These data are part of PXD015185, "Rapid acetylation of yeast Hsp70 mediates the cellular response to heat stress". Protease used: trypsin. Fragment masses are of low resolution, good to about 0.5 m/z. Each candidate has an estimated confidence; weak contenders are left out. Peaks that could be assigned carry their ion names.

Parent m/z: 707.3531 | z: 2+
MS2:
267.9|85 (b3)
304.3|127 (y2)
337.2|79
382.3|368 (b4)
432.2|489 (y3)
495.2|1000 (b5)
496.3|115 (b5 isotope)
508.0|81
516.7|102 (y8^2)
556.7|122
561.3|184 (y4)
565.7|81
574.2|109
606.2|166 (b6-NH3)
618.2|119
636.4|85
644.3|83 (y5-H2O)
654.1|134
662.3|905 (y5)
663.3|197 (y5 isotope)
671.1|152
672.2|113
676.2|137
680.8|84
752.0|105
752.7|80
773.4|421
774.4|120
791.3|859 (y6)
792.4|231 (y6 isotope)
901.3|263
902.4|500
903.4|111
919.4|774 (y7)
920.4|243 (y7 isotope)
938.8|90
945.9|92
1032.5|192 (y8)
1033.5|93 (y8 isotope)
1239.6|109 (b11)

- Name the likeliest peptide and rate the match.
  (pyro)-QGVNLQETEKER (confident)

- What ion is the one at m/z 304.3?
  The ion at m/z 304.3 is y2, corresponding to the last 2 residues (ER), charge 1+.

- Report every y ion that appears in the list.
  y2, y3, y4, y5, y6, y7 and y8.

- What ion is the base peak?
  m/z 495.2 is due to b5, that is, the first 5 residues (QGVNL), charge 1+.